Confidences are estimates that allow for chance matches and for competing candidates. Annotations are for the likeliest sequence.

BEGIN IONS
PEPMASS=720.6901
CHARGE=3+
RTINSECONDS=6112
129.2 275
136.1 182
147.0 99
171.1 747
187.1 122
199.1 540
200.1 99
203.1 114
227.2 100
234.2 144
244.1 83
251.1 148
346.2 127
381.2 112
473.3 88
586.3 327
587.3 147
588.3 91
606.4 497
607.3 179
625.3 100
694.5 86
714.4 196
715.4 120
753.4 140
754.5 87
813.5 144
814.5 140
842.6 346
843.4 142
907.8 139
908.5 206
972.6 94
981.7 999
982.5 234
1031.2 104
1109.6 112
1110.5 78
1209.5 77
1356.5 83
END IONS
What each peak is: y1 +K at 147.0, y2 +S at 234.2, y3 +F at 381.2, y6 +PGA at 606.4, y7 +F at 753.4, y10 +KDL at 1109.6, y15(2+) at 842.6, y16(2+) +M at 907.8, y17(2+) +F at 981.7, y18(2+) +V at 1031.2, b2 +VV at 199.1, b3 +F at 346.2, y1-H2O at 129.2, y17-H2O(2+) at 972.6, a2 at 171.1, y6 isotope at 607.3, y7 isotope at 754.5, y10 isotope at 1110.5
Possible peptides:
1. VVFMGDDTWKDLFPGAFSK (firm, 99%)
Mods: none
Formula: C102H146N22O28S
Error: +4.0 ppm
Bond coverage: 10 of 18
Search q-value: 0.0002
Neutral mass: 2159.048 Da
Stretches of unproven order: G5-W9, K10-L12, P14-A16

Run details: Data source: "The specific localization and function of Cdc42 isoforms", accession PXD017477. Organism of origin: Homo sapiens. The study asks whether the two splice isoforms of CDC42, the ubiquitous (CDC42u) and the brain isoform (CDC42b), bind different partners. GFP-tagged constitutively active forms of each isoform, and a GFP-only control, were expressed in HEK cells and pulled down with GFP-Trap beads. Co-precipitated proteins were identified by LC-MS/MS with 4 replicates per condition. Sample conditions: strain: HEK; material: cell lysate; extract: GFP-Trap immunoprecipitation, on-bead trypsin/LysC digest; time: 2 days after transfection. The protein sample was treated with trypsin for digestion. Fragment spectra were generated by HCD and measured on Orbitrap Fusion. Low-resolution MS/MS; allow 0.5 m/z on fragment masses.